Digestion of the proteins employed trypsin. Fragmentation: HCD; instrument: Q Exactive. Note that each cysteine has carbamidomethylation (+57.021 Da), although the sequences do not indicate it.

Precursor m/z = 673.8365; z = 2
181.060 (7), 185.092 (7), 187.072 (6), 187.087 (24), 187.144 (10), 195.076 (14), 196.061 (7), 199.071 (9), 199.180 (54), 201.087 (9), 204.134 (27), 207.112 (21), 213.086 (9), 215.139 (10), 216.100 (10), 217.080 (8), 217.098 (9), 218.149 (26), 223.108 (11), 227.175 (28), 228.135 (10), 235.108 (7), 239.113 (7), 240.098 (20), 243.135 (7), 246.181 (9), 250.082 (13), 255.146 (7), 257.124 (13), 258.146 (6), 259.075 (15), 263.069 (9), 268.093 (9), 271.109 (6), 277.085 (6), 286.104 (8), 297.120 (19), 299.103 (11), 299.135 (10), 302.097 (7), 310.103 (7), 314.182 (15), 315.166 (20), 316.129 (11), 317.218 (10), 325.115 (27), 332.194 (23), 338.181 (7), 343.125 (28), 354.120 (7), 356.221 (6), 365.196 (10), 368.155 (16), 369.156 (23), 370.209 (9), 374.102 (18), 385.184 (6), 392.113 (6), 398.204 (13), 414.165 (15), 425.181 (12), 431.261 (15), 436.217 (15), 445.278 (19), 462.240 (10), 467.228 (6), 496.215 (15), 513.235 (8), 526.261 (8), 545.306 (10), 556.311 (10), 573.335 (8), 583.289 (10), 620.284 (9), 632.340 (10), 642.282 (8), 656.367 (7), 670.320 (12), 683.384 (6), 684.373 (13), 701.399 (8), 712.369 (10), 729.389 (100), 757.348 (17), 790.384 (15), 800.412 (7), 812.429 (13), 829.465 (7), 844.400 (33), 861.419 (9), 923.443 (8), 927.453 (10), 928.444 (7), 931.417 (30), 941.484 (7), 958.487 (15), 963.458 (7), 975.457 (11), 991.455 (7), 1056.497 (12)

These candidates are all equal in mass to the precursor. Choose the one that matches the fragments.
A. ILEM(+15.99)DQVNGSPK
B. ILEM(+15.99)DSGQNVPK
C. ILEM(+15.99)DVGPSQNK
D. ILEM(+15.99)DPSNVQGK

ILEM(+15.99)DPSNVQGK, option D. Matched b and y fragment ions: 6 for A, 6 for B, 6 for C and 11 for D.

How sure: firm, 99%
Fragment matches:
199.180 a2
204.134 y2
227.175 b2
299.135 PSN internal
314.182 y3-H2O
315.166 y3-NH3
332.194 y3
356.221 b3
365.196 y7 2+
374.102 EM(+15.99)D-H2O internal
392.113 EM(+15.99)D internal
398.204 PSNV internal
414.165 DPSN internal
431.261 y4
526.261 PSNVQ internal
545.306 y5
632.340 y6
712.369 y7-NH3
729.389 y7
844.400 y8
927.453 y9-CH4SO
991.455 y9
1056.497 y10-CH4SO